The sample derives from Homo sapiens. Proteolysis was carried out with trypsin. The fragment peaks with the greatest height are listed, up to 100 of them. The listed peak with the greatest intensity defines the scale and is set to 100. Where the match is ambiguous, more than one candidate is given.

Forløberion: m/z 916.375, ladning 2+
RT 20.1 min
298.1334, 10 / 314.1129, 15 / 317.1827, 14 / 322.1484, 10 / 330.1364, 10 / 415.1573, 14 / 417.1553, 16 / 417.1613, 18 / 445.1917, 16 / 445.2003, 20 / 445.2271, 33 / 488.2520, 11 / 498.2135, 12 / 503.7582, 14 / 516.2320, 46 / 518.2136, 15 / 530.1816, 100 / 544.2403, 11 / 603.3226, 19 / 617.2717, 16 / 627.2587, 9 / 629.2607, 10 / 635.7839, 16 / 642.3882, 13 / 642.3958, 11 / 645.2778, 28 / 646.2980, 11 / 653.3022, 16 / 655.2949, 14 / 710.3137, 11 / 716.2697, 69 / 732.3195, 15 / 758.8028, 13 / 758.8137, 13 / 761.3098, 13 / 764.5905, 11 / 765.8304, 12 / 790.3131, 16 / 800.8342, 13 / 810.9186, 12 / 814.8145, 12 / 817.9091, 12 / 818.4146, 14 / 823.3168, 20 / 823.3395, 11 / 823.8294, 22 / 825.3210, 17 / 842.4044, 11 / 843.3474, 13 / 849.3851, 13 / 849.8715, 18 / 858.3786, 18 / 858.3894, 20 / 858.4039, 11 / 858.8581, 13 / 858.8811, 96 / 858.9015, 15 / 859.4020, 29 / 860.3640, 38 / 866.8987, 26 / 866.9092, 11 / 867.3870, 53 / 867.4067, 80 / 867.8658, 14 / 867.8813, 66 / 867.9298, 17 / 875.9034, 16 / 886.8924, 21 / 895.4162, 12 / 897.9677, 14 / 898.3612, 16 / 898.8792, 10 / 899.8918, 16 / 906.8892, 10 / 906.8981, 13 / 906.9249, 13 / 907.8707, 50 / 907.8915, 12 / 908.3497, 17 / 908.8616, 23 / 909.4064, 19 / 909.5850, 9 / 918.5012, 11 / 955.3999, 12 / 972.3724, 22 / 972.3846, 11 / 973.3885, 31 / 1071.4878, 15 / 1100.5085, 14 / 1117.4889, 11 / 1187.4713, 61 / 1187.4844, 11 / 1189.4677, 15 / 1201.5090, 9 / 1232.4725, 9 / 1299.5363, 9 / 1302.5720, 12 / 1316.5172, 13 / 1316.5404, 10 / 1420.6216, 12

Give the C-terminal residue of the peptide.
Lysine (K).

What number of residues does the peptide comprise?
Residue count: 15.

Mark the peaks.
314.1129 y2 | 415.1573 y3 | 530.1816 y4 | 716.2697 y5 | 972.3846 y7 | 1187.4713 y9 | 1316.5172 y10 | 758.8028 y12++ | 823.3168 y13++ | 445.1917 b4 | 516.2320 b5 | 645.2778 b6 | 860.3640 b8 | 1302.5720 b11 | 317.1827 y3-H3PO4 | 814.8145 y13-NH3++ | 498.2135 b5-H2O | 627.2587 b6-H2O | 843.3474 b8-NH3 | 867.3870 precursor-H3PO4++ | 907.8707 precursor-NH3++ | 417.1613 internal-SEEA | 867.8813 precursor-H3PO4++ M+1

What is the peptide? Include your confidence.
{"VSEEAESQQQWDTS[Phospho]K": "very likely", "VSEEAESQQQWDT[Phospho]SK": "long shot"}
The peaks do not settle the modification site.

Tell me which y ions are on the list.
y2, y3, y4, y5, y7, y9, y10, y12 and y13.

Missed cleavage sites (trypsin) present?
Zero.